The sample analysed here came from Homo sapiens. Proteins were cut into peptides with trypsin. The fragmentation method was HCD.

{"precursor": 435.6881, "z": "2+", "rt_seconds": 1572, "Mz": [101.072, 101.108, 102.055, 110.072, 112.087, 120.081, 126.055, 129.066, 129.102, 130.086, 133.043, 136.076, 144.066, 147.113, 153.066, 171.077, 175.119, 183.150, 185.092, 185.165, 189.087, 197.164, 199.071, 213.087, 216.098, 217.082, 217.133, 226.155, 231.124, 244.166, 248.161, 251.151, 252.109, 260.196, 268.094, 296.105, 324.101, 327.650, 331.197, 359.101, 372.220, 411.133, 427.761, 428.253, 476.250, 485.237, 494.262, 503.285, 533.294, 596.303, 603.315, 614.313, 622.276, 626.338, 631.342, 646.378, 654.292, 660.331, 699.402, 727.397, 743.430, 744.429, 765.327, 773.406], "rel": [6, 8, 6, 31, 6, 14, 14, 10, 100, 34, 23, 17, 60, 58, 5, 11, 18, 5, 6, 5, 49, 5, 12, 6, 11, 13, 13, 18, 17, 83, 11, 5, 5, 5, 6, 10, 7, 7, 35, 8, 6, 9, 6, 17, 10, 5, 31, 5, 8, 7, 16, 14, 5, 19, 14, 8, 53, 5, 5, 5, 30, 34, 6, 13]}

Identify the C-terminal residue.
Lysine, K.

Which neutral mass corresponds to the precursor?
With 1.00728 as the proton mass, (m/z − 1.00728) × 2 = 869.362 Da.

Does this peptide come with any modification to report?
Yes, this peptide carries carbamidomethylation on C3.

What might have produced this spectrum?
DTC[Carbamidomethyl]YSPK
Chance of being right: 0.99

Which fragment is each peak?
  101.108 imm. K
  129.102 y1-H2O
  130.086 y1-NH3
  133.043 imm. C(cam)
  136.076 imm. Y
  147.113 y1
  189.087 a2
  199.071 b2-H2O
  217.082 b2
  226.155 y2-H2O
  244.166 y2
  327.650 y5(2+)
  331.197 y3
  359.101 b3-H2O
  411.133 int(C[Carbamidomethyl]YS)
  476.250 y4-H2O
  494.262 y4
  654.292 y5

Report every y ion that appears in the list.
y1, y2, y3, y4 and y5.

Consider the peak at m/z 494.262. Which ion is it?
m/z 494.262, ion y4, the last 4 residues (YSPK), charge 1+.